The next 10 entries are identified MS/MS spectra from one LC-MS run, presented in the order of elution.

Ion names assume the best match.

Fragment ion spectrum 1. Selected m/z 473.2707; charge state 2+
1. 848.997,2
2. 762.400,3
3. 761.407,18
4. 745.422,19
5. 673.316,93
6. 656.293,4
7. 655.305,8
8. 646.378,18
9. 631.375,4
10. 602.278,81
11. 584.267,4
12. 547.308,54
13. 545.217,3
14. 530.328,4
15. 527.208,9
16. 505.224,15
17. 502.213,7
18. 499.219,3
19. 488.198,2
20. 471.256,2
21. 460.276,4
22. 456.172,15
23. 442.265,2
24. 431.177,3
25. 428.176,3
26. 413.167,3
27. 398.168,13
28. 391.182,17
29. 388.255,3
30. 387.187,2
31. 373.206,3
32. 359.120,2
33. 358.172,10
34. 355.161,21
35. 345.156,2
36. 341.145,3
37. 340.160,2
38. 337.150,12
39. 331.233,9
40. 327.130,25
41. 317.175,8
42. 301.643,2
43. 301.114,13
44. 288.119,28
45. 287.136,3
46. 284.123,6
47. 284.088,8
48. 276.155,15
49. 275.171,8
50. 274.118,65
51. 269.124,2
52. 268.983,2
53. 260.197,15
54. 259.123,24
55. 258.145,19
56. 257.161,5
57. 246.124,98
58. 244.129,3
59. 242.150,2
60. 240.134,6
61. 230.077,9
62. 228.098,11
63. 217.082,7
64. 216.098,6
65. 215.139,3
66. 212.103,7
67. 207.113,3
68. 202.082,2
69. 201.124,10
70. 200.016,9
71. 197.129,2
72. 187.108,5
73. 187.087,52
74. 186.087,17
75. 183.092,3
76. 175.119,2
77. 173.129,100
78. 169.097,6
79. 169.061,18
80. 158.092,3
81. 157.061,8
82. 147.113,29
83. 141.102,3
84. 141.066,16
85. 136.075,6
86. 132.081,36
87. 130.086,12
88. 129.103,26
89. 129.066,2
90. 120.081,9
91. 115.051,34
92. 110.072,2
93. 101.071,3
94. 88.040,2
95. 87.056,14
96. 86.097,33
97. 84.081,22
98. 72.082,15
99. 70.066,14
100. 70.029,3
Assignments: 84.081 is K-17 immonium, 86.097 is L/I immonium, 87.056 is N immonium, 101.071 is Q immonium, 129.103 is y1-18, 130.086 is y1-17, 147.113 is y1, 173.129 is a2, 201.124 is b2, 257.161 is y2-18, 258.145 is y2-17, 275.171 is y2, 388.255 is y3, 442.265 is y4-17, 530.328 is y5, 631.375 is y6, 745.422 is y7
Peptide matches:
#1 SINTAAIQK (prob. 98%)
Molecular formula: C40H72N12O14; Protein match: DUF342 domain-containing protein (FUT82_06145, A0A0B7GQR1); Observed mass: 944.527 Da
Likely co-fragmented peptide: ANDVSEAIK/2 at m/z 473.75, with 186.087 is b2, 260.197 is y2, 301.114 is b3, 331.233 is y3, 460.276 is y4, 547.308 is y5, 646.378 is y6, 761.407 is y7

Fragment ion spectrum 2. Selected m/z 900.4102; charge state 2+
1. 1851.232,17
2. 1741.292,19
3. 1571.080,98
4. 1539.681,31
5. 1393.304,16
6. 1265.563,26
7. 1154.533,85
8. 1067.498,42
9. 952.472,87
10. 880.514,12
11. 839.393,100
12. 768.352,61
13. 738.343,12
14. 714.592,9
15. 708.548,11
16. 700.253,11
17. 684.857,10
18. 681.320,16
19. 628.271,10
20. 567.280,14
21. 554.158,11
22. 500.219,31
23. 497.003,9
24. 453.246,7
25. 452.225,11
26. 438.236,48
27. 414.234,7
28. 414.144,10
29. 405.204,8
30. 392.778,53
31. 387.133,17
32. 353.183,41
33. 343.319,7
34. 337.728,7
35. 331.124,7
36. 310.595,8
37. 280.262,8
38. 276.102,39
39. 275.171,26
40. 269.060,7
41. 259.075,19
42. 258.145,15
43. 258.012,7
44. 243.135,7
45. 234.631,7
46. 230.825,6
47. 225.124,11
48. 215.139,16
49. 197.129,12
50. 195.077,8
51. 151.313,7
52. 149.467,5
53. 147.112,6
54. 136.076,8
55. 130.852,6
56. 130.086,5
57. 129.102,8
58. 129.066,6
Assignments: 129.102 is y1-18, 130.086 is y1-17, 136.076 is Y immonium, 147.112 is y1, 215.139 is a2, 225.124 is b2-18, 243.135 is b2, 258.145 is y2-17, 275.171 is y2, 276.102 is int(QM[Oxidation]), 331.124 is int(QSD), 353.183 is b3-18, 438.236 is y3, 500.219 is b4-18, 567.280 is y4, 628.271 is b5-18, 681.320 is y5, 768.352 is y6, 839.393 is y7, 952.472 is y8, 1067.498 is y9, 1154.533 is y10, 1265.563 is y11-17, 1539.681 is y13-18
Peptide matches:
#1 EIQM[Oxidation]QSDIASNEYQK (prob. 99%)
Molecular formula: C74H118N20O30S; Protein match: S46 family peptidase (FUT82_12200, A0A0B7GRI3); Observed mass: 1798.806 Da

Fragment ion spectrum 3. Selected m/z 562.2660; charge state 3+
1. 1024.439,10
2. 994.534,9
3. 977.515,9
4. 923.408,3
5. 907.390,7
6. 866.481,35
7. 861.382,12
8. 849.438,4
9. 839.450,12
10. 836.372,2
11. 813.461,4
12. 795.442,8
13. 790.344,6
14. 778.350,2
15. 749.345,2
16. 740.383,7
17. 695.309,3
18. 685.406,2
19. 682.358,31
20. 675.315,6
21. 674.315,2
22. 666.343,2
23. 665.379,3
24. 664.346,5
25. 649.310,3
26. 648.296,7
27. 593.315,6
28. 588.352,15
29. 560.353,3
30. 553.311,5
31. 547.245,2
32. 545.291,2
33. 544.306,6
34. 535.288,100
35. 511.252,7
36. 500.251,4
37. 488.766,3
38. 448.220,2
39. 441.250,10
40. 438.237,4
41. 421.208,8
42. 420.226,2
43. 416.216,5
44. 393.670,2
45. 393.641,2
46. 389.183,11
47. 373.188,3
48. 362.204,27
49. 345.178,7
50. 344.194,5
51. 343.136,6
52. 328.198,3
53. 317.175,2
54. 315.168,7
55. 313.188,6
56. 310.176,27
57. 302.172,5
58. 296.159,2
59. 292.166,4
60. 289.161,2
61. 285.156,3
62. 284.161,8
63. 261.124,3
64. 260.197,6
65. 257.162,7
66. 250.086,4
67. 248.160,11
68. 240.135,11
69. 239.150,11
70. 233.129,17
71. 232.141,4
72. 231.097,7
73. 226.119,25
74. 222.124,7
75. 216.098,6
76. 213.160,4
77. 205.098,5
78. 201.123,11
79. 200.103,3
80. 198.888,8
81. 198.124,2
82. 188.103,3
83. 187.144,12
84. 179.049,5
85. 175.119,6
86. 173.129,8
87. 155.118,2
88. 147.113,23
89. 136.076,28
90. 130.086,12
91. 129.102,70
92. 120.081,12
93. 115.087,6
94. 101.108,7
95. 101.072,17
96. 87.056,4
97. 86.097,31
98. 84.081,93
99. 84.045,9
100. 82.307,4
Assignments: 84.045 is E-18 immonium, 87.056 is N immonium, 101.072 is Q immonium, 120.081 is F immonium, 175.119 is y1, 289.161 is y2, 547.245 is y4, 648.296 is y5, 674.315 is b7-17, 749.345 is y6, 836.372 is y7, 923.408 is y8
Peptide matches:
#1 TFQVGGTASSTTEENR (prob. 90%)
Molecular formula: C68H109N21O29; Protein match: DNA-directed RNA polymerase subunit beta' (rpoC, A0AAE6M8H3); Observed mass: 1683.776 Da
Likely co-fragmented peptide: KQAIFPQYK/2 at m/z 561.82, with 147.113 is y1, 257.162 is b2, 310.176 is y2, 328.198 is b3, 438.237 is y3, 535.288 is y4, 588.352 is b5, 682.358 is y5, 685.406 is b6, 795.442 is y6, 813.461 is b7, 866.481 is y7, 994.534 is y8

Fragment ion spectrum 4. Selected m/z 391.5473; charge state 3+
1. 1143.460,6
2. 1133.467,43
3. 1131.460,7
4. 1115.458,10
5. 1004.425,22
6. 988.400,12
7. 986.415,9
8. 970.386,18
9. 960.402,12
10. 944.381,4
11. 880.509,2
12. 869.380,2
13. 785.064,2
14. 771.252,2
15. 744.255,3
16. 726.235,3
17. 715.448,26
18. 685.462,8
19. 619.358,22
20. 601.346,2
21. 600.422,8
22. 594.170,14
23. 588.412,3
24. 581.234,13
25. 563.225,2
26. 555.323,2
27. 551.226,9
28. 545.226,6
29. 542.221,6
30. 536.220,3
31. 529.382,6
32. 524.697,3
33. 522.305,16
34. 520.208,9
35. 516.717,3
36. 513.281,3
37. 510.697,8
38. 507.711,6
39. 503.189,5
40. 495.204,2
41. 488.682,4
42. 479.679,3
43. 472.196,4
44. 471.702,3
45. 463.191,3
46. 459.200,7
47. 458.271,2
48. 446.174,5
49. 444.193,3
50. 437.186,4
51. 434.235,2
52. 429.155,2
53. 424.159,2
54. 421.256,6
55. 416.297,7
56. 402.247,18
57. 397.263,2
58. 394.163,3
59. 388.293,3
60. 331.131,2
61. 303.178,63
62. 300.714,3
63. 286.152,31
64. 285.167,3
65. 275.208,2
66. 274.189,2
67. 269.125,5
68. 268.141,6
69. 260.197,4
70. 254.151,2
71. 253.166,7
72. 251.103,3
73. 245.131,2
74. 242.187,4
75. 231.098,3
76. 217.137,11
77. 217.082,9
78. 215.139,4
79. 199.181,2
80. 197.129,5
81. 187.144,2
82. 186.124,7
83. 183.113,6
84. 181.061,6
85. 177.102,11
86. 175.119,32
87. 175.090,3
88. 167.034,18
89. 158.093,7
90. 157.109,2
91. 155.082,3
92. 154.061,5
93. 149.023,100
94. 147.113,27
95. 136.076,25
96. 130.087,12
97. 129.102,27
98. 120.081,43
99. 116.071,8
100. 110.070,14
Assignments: 157.109 is y1-18, 158.093 is y1-17, 175.119 is y1, 217.082 is a2, 300.714 is y5^2, 416.297 is y3, 529.382 is y4, 600.422 is y5, 715.448 is y6
Peptide matches:
#1 DENVDALIKR (prob. 90%)
Molecular formula: C49H85N15O18; Protein match: Aminotransferase class V-fold PLP-dependent enzyme (FUT82_07715, A0A0B7GV82); Observed mass: 1171.620 Da

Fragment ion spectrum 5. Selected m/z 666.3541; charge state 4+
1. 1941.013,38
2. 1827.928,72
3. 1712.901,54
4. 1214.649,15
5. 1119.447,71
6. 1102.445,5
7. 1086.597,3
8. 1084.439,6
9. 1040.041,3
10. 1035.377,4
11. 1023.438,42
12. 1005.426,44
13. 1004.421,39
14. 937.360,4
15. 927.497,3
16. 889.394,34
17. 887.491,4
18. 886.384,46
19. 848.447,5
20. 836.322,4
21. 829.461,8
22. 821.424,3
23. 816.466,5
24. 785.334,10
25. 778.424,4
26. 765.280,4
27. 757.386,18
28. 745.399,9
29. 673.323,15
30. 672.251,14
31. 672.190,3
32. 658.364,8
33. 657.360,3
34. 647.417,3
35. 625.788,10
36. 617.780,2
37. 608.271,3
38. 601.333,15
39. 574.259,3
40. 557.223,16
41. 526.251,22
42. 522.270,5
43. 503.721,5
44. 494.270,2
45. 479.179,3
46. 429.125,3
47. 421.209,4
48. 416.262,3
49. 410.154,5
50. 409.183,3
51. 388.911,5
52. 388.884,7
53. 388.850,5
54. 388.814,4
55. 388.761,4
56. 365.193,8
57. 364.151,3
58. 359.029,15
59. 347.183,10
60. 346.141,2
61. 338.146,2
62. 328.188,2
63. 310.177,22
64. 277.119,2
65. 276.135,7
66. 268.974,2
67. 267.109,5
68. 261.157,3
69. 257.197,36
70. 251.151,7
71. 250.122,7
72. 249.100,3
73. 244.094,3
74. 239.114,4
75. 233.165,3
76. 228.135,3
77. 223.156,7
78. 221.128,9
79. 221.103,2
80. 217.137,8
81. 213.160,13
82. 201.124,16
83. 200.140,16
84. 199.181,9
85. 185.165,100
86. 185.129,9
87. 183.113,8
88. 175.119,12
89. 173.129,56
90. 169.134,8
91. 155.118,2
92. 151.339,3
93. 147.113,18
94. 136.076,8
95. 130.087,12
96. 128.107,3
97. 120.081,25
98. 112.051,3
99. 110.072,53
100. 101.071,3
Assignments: 101.071 is Q immonium, 110.072 is H immonium, 173.129 is a2, 175.119 is y1, 183.113 is b2-18, 201.124 is b2, 338.146 is int(AEH), 409.183 is int(AAEH), 416.262 is y3, 658.364 is y6, 745.399 is y7, 848.447 is y17-17^2, 1214.649 is y12, 1712.901 is y17, 1827.928 is y18, 1941.013 is y19
Peptide matches:
#1 SILAAEHIDASPSRPASTLSGGQLQR (prob. 90%)
Molecular formula: C112H188N36O39; Protein match: ABC transporter, ATP-binding protein (FUT82_03480, A0A0B7H0T4); Observed mass: 2661.387 Da

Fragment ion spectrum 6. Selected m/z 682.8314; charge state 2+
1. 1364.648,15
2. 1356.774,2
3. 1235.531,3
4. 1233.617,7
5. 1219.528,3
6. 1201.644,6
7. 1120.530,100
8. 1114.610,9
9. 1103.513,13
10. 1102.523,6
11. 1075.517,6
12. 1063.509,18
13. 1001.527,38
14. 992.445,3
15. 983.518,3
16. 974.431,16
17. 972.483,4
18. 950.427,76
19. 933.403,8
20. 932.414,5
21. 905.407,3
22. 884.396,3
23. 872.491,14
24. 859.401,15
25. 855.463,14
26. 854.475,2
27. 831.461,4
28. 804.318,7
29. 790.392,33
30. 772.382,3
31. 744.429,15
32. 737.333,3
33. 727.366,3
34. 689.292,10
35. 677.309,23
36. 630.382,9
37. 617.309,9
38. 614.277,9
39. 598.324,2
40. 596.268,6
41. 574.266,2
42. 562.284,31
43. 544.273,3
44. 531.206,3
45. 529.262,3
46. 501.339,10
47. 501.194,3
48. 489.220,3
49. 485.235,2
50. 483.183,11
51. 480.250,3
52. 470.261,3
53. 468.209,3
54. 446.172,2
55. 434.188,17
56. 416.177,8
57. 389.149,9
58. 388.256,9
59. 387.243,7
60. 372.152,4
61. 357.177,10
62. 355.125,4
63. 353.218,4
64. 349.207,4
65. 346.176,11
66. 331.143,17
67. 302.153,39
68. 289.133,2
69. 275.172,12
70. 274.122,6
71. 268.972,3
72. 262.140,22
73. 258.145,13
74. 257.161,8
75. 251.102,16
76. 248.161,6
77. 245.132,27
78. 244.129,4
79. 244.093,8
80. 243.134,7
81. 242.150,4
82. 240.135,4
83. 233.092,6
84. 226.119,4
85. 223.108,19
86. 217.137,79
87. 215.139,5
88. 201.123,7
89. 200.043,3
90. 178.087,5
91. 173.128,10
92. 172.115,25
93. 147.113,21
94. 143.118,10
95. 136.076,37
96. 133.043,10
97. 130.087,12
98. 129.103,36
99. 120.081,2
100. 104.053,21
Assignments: 104.053 is M immonium, 129.103 is y1-18, 130.087 is y1-17, 133.043 is C(cam) immonium, 147.113 is y1, 217.137 is a2, 244.129 is y2-18, 245.132 is b2, 262.140 is y2, 274.122 is int(LC[Carbamidomethyl]), 302.153 is b3, 331.143 is int(GLC[Carbamidomethyl]), 389.149 is int(C[Carbamidomethyl]LD), 416.177 is y4-18, 434.188 is y4, 544.273 is y5-18, 562.284 is y5, 617.309 is y11^2, 677.309 is y6, 772.382 is y7-18, 790.392 is y7, 932.414 is y8-18, 933.403 is y8-17, 950.427 is y8, 1063.509 is y9, 1102.523 is y10-18, 1103.513 is b10, 1120.530 is y10, 1233.617 is y11, 1364.648 is precursor
Peptide matches:
#1 MLGLC[Carbamidomethyl]LDKGDDK (prob. 99%)
Molecular formula: C56H97N15O20S2; Protein match: Flavodoxin (FUT82_06030, A0A0B7GVF8); Observed mass: 1363.648 Da
Likely co-fragmented peptide: YSIEQNELIQK/2 at m/z 682.86, with 251.102 is b2, 275.172 is y2, 388.256 is y3, 501.339 is y4, 630.382 is y5, 744.429 is y6, 1001.527 is y8, 1114.610 is y9, 1201.644 is y10

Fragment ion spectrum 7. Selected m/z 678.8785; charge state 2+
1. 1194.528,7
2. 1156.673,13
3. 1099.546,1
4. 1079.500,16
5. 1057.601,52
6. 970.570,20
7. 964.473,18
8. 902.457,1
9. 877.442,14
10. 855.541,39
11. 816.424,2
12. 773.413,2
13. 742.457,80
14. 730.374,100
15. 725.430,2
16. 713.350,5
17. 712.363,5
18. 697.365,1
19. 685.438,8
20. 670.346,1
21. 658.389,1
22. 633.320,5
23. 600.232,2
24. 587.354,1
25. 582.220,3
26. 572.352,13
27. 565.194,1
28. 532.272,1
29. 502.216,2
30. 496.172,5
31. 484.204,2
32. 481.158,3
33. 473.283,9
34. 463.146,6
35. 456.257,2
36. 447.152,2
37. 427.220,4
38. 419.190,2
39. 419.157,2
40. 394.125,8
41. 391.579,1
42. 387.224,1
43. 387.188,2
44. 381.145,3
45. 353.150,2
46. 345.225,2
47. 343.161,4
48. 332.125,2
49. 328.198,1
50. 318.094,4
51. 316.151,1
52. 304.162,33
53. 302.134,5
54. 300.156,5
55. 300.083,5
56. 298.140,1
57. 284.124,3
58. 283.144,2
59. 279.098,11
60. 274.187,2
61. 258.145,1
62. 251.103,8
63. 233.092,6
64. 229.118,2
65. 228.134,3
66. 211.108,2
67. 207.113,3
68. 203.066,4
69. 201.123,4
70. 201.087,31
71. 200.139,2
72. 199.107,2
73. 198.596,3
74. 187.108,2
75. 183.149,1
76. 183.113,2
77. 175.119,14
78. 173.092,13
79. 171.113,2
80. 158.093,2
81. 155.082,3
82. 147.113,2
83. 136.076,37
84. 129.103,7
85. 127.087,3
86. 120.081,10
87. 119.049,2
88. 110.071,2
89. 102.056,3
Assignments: 102.056 is E immonium, 158.093 is y1-17, 171.113 is int(IG), 173.092 is a2, 175.119 is y1, 187.108 is int(VS), 200.139 is int(VQ-28), 201.087 is b2, 201.123 is int(EV-28), 203.066 is int(SD), 211.108 is int(EV-18), 228.134 is int(VQ), 229.118 is int(EV), 274.187 is y2, 284.124 is int(VSD-18), 298.140 is int(EVS-18), 300.156 is b3, 302.134 is int(VSD), 316.151 is int(EVS), 328.198 is y3-17, 345.225 is y3, 387.188 is b4, 456.257 is y4-17, 473.283 is y4, 484.204 is b5-18, 502.216 is b5, 572.352 is y5, 685.438 is y6, 725.430 is y7-17, 742.457 is y7, 855.541 is y8, 970.570 is y9, 1057.601 is y10, 1156.673 is y11
Peptide matches:
#1 AEVSDIGLVQAVR (prob. 99%)
Molecular formula: C58H101N17O20; Protein match: DUF2764 family protein (FUT82_04640, A0A0B7GUT4); Observed mass: 1355.742 Da
Likely co-fragmented peptide: YDDSFPTLDER/2 at m/z 679.30, with 279.098 is b2, 304.162 is y2, 394.125 is b3, 419.190 is y3, 481.158 is b4, 532.272 is y4, 633.320 is y5, 730.374 is y6, 877.442 is y7, 964.473 is y8, 1079.500 is y9, 1194.528 is y10

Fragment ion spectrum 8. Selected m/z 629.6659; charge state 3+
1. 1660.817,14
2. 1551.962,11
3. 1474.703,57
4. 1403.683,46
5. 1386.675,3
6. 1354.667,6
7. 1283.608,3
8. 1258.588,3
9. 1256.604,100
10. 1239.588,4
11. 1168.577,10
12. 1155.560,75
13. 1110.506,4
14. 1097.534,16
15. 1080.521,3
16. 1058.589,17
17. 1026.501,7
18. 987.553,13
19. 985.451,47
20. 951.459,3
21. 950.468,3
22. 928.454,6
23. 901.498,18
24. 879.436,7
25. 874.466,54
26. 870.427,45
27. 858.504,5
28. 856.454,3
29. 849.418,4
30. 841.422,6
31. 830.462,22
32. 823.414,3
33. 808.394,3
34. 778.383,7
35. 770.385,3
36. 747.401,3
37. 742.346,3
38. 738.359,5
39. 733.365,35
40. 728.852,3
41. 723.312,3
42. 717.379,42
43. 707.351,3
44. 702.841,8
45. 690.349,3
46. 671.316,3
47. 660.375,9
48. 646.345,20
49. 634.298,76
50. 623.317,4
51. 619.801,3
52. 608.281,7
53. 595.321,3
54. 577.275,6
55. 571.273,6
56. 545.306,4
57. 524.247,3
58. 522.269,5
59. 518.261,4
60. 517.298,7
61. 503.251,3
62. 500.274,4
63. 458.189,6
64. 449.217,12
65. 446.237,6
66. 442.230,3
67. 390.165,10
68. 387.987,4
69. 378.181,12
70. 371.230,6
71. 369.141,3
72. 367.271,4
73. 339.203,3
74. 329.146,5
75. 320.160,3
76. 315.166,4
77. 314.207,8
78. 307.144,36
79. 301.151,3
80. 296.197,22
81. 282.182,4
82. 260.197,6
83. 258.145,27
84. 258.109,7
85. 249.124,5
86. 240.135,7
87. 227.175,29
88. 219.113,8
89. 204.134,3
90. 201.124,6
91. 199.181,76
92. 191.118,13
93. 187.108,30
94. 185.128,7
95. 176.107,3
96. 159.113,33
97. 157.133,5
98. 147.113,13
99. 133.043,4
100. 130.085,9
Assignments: 130.085 is y1-17, 133.043 is C(cam) immonium, 147.113 is y1, 159.113 is int(SV-28), 187.108 is int(SV), 191.118 is int(AF-28), 199.181 is a2, 201.124 is int(LS), 219.113 is int(AF), 227.175 is b2, 240.135 is int(SVA-18), 249.124 is int(FT), 258.145 is int(SVA), 296.197 is b3-18, 307.144 is y2, 314.207 is b3, 320.160 is int(AFT), 371.230 is int(LSVA), 378.181 is y3, 449.217 is y4, 577.275 is y5, 619.801 is y12-18^2, 634.298 is y6, 728.852 is y14-18^2, 733.365 is y7, 778.383 is y15-18^2, 870.427 is y8, 985.451 is y9, 1080.521 is y10-18, 1155.560 is y11, 1239.588 is y12-17, 1256.604 is y12, 1403.683 is y13, 1474.703 is y14, 1660.817 is y16
Peptide matches:
#1 LLSVAFTGIDHVGQAAC[Carbamidomethyl]K (prob. 99%)
Molecular formula: C83H135N23O25S; Protein match: 4-phosphoerythronate dehydrogenase (pdxB, A0A0B7GYK1); Observed mass: 1885.976 Da

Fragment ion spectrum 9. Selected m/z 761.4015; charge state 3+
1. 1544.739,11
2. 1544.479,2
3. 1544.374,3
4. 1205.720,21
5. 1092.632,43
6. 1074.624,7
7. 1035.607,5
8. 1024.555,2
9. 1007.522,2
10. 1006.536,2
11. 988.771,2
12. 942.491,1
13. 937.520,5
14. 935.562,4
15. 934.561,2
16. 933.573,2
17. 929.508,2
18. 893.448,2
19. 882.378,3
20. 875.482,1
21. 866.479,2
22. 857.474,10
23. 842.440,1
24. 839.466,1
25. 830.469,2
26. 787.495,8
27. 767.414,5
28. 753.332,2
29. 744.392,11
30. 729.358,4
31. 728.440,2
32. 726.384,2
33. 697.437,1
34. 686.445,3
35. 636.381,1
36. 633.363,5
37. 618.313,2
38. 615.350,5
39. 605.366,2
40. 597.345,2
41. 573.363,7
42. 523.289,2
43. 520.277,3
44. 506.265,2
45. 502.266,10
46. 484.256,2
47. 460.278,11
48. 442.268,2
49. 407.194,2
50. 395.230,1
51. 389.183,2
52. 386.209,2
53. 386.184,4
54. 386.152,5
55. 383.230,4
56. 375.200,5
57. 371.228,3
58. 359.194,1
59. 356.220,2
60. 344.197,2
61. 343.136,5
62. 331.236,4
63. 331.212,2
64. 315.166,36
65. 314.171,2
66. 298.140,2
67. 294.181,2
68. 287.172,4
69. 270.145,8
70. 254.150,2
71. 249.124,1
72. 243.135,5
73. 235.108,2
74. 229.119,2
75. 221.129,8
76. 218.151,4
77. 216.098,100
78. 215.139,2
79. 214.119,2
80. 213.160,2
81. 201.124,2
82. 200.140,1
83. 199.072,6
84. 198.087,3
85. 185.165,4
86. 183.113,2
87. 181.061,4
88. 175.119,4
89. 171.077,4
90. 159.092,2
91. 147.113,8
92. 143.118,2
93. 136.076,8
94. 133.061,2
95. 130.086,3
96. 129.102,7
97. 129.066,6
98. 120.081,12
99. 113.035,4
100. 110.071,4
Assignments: 120.081 is F immonium, 129.102 is y1-18, 130.086 is y1-17, 147.113 is y1, 294.181 is y2, 375.200 is y6-18^2, 395.230 is y3, 506.265 is y4-17, 523.289 is y4, 636.381 is y5, 729.358 is b8-17, 767.414 is y6, 842.440 is b9-17, 866.479 is y7, 937.520 is y8, 1006.536 is y9-18, 1007.522 is y9-17, 1024.555 is y9
Peptide matches:
#1 FGLNTGGVLAAEQSAVMIQTFK (prob. 90%)
Molecular formula: C102H164N26O31S; Observed mass: 2281.183 Da
Likely co-fragmented peptide: TNVLGTFTLLEIAK/2 at m/z 760.44, with 216.098 is b2, 218.151 is y2, 315.166 is b3, 331.236 is y3, 460.278 is y4, 573.363 is y5, 686.445 is y6, 787.495 is y7, 934.561 is y8, 1035.607 is y9, 1092.632 is y10, 1205.720 is y11

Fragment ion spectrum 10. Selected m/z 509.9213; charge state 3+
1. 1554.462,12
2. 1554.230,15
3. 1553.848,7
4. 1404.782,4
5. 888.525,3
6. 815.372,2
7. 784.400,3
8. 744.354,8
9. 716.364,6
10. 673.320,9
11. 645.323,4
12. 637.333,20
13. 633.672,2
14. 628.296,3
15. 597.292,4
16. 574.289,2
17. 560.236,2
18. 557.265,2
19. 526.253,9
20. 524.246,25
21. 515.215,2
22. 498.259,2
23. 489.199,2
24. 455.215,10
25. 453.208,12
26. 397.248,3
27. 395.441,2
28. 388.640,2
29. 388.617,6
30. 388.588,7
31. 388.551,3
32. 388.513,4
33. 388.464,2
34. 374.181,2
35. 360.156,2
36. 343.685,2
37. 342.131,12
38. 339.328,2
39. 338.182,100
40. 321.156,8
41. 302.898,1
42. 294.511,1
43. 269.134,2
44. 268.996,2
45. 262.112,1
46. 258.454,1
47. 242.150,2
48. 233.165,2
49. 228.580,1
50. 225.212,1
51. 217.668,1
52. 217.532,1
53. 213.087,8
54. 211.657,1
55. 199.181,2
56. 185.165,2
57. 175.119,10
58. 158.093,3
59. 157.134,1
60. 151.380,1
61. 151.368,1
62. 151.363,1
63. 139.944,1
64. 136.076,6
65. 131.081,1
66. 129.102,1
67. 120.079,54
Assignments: 120.079 is F immonium, 136.076 is Y immonium, 158.093 is y1-17, 175.119 is y1, 213.087 is int(PD), 321.156 is y2-17, 338.182 is y2, 342.131 is int(PDE), 360.156 is b3, 453.208 is y3, 455.215 is int(PDEL), 489.199 is b4, 524.246 is y4, 526.253 is int(PDELA), 597.292 is int(PDELAA), 637.333 is y5, 645.323 is a6, 673.320 is b6, 716.364 is a7, 744.354 is b7, 784.400 is y6
Peptide matches:
#1 FPDELAAFLADYR (prob. 99%)
Molecular formula: C72H102N16O21; Protein match: NAD(P)H-dependent oxidoreductase (FUT82_05885, A0A0B7GUS3); Observed mass: 1526.742 Da

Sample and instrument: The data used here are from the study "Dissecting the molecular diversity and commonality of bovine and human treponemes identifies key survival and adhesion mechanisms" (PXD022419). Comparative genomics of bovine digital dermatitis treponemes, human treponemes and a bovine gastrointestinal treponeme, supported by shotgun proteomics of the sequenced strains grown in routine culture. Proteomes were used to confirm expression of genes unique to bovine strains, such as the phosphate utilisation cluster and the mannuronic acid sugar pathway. Recorded for this sample: organism: Treponema phagedenis; material: cell pellet. Protein cleavage by trypsin. Measured on Q Exactive.